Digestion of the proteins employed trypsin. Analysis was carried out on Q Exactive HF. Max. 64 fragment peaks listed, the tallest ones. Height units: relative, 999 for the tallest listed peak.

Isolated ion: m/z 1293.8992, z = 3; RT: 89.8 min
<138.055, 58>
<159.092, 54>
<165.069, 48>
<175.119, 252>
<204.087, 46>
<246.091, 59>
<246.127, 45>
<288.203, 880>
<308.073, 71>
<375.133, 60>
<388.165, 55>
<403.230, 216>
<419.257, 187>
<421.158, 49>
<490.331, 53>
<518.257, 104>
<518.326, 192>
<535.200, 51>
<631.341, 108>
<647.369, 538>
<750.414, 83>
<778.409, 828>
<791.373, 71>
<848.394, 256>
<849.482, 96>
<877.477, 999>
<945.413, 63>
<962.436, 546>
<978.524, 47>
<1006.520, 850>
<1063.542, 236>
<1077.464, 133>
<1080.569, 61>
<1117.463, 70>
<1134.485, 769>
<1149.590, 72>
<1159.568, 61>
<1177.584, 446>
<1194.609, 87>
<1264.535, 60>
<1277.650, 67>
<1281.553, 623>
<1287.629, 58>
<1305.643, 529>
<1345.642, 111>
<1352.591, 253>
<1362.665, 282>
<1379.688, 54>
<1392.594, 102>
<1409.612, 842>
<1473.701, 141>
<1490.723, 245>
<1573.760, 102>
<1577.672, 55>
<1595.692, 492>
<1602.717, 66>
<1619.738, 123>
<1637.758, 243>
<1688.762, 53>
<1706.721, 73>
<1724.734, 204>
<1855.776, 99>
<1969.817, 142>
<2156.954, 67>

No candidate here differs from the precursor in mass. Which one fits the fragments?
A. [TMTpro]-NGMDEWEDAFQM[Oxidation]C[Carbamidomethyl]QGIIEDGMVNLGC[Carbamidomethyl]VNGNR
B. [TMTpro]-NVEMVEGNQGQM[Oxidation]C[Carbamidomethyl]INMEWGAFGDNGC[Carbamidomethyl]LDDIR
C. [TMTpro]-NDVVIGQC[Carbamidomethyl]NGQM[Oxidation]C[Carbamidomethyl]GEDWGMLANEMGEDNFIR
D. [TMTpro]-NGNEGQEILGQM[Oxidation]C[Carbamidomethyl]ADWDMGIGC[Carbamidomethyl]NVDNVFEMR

B fits best.

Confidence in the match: 0.99
Assignments:
- 175.119: y1
- 288.203: y2
- 403.230: y3
- 518.257: y4
- 631.341: y5
- 791.373: y6
- 848.394: y7
- 962.436: y8
- 1077.464: y9
- 1134.485: y10
- 1281.553: y11
- 1352.591: y12
- 1409.612: y13
- 1595.692: y14
- 1724.734: y15
- 1855.776: y16
- 1969.817: y17
- 419.257: b1
- 518.326: b2
- 647.369: b3
- 778.409: b4
- 877.477: b5
- 1006.520: b6
- 1063.542: b7
- 1177.584: b8
- 1305.643: b9
- 1362.665: b10
- 1490.723: b11
- 1637.758: b12
- 945.413: y8-NH3
- 1117.463: y10-NH3
- 1264.535: y11-NH3
- 1392.594: y13-NH3
- 1577.672: y14-H2O
- 1706.721: y15-H2O
- 1159.568: b8-H2O
- 1287.629: b9-H2O
- 1345.642: b10-NH3
- 1473.701: b11-NH3
- 1573.760: b12-CH4SO
- 1619.738: b12-H2O
- 490.331: a2
- 750.414: a4
- 849.482: a5
- 978.524: a6
- 1149.590: a8
- 1277.650: a9
- 246.091: int NM
- 308.073: int M[Oxidation]C[Carbamidomethyl]
- 375.133: int NME
- 388.165: int C[Carbamidomethyl]IN
- 421.158: int M[Oxidation]C[Carbamidomethyl]I
- 535.200: int M[Oxidation]C[Carbamidomethyl]IN
- 159.092: W immonium